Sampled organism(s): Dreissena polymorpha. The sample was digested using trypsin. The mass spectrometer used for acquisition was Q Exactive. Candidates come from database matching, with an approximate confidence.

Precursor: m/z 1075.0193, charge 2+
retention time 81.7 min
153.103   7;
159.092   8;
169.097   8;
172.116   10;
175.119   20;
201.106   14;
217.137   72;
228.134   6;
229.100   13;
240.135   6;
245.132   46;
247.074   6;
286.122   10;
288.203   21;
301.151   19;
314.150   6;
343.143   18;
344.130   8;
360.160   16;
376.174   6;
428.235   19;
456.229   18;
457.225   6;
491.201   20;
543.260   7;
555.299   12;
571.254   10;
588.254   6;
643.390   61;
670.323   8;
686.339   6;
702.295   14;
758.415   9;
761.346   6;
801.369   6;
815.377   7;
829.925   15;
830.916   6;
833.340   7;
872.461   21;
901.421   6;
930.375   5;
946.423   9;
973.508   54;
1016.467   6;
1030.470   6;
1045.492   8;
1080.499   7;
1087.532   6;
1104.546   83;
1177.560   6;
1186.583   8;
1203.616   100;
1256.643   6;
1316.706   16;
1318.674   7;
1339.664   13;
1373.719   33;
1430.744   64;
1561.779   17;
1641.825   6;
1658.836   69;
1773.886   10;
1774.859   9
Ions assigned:
- y1 +R, 175.119
- y2 +L, 288.203
- y6, 643.390
- y7 +D, 758.415
- y8 +N, 872.461
- y9 +T, 973.508
- y10 +M, 1104.546
- y11 +V, 1203.616
- y12 +I, 1316.706
- y13 +G, 1373.719
- y14 +G, 1430.744
- y15 +M, 1561.779
- y16 +P, 1658.836
- y16++, 829.925
- y17 +D, 1773.886
- b2 +ML, 245.132
- b3 +M, 376.174
- b4 +D, 491.201
- b5 +P, 588.254
- b8 +MGG, 833.340
- b9 +I, 946.423
- b10 +V, 1045.492
- y10-NH3, 1087.532
- y11-NH3, 1186.583
- y16-NH3, 1641.825
- a2, 217.137
- int PM-CO, 201.106
- int GGI, 228.134
- int PM, 229.100
- int MD, 247.074
- int PMG, 286.122
- int PMGG, 343.143
- int MDP, 344.130
- int LMD, 360.160
- int PMGGI, 456.229
- int PMGGIV, 555.299
ID: MLMDPMGGIVMTNDGNAILR
Confidence: 0.99
PTMs: none
Molecular formula: C89H153N25O28S4
Theoretical neutral mass: 2148.0200 Da
Explained intensity: 80%
Bonds covered: 15 of 19
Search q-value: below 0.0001
Precursor neutral mass: 2148.024 Da